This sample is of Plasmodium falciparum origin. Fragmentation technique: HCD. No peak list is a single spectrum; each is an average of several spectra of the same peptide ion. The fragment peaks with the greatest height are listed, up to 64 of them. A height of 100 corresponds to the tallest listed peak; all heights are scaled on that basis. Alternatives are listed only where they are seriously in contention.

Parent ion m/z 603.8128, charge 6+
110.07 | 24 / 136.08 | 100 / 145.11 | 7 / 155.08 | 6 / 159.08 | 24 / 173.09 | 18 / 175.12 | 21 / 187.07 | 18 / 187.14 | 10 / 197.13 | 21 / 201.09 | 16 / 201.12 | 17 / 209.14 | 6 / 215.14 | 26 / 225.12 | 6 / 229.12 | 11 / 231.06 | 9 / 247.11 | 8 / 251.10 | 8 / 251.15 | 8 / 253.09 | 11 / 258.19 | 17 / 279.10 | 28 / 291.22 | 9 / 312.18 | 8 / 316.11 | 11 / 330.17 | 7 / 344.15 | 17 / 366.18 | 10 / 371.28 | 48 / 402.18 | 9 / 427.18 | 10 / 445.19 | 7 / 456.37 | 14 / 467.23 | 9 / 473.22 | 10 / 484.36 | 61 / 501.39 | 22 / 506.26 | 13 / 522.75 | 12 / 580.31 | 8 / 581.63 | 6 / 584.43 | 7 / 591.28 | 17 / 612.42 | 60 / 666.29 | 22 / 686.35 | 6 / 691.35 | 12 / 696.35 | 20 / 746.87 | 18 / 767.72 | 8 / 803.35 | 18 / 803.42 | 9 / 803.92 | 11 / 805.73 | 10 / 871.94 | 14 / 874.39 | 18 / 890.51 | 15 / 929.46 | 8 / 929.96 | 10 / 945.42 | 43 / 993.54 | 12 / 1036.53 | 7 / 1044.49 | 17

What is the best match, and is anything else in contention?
{"[+144.1021]-LLLQYDAEIDDITLDHLTPLHVAAHC[+57.0215]GHHR": 0.99}

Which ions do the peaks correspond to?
{"175.12": "y(1)+", "312.18": "y(2)+", "225.12": "y(3)++", "506.26": "y(4)+", "666.29": "y(5)+", "803.35": "y(6)+", "402.18": "y(6)++", "874.39": "y(7)+", "945.42": "y(8)+", "473.22": "y(8)++", "1044.49": "y(9)+", "522.75": "y(9)++", "591.28": "y(10)++", "696.35": "y(12)++", "746.87": "y(13)++", "803.42": "y(14)++", "871.94": "y(15)++", "581.63": "y(15)+++", "929.46": "y(16)++", "1036.53": "y(18)++", "691.35": "y(18)+++", "805.73": "y(21)+++", "258.19": "b(1)+", "371.28": "b(2)+", "484.36": "b(3)+", "612.42": "b(4)+", "890.51": "b(6)+", "456.37": "a(3)+", "584.43": "a(4)+", "159.08": "DA-CO internal", "173.09": "AE-CO internal", "187.07": "DA internal", "187.14": "IT-CO internal", "197.13": "IT-H2O internal", "201.09": "AE internal", "201.12": "ID-CO internal", "215.14": "IT internal", "229.12": "ID internal", "231.06": "DD internal", "251.10": "YD-CO internal", "251.15": "HL internal", "253.09": "DH internal", "279.10": "YD internal", "316.11": "DAE internal", "330.17": "DIT internal", "344.15": "IDD internal", "366.18": "LDH internal", "445.19": "DDIT internal", "467.23": "TLDH internal", "110.07": "H immonium", "136.08": "Y immonium", "145.11": "whole tag", "803.92": "y(14)++ 13C", "929.96": "y(16)++ 13C"}

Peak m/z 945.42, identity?
Peak m/z 945.42 -> y(8)+: the last 8 residues (AAHCGHHR), charge 1+.

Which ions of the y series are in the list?
y1, y2, y3, y4, y5, y6, y7, y8, y9, y10, y12, y13, y14, y15, y16, y18 and y21.